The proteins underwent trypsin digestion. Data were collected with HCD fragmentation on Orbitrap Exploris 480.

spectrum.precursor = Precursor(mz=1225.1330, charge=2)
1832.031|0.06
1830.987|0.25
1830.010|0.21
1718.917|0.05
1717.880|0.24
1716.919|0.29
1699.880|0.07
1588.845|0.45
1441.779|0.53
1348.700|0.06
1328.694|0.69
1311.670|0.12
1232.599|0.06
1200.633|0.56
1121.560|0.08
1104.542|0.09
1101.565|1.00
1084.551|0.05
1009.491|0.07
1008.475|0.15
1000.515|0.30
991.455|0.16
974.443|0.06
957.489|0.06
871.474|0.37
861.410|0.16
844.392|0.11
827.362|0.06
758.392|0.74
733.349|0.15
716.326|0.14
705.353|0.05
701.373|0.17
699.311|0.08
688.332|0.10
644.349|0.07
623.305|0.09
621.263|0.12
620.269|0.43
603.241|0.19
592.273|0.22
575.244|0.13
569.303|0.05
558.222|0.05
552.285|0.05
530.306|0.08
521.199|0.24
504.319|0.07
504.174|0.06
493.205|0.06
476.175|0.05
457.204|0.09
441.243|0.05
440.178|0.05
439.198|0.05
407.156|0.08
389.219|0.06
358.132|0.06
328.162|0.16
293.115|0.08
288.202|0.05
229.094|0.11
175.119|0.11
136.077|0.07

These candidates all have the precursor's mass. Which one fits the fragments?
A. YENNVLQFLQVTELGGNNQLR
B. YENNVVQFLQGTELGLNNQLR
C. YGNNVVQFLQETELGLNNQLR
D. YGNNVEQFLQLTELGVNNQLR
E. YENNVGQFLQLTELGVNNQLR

Candidate A.

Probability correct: 99%
Peak assignments:
immonium Y 136.077
y1 175.119
internal NN 229.094
y2 288.202
b2 293.115
internal NNV 328.162
internal LQF 389.219
b3 407.156
internal NNVL 441.243
internal ENNV 457.204
a4 493.205
b4-NH3 504.174
b4 521.199
y4 530.306
a5 592.273
b5-NH3 603.241
b5 620.269
y5 644.349
y6 701.373
a6 705.353
b6-NH3 716.326
b6 733.349
y7 758.392
b7-NH3 844.392
b7 861.410
y8 871.474
b8-NH3 991.455
y9 1000.515
b8 1008.475
y10-NH3 1084.551
y10 1101.565
b9-NH3 1104.542
b9 1121.560
y11 1200.633
b10-NH3 1232.599
y12-NH3 1311.670
y12 1328.694
b11 1348.700
y13 1441.779
y14 1588.845
y15-NH3 1699.880
y15 1716.919
y16 1830.010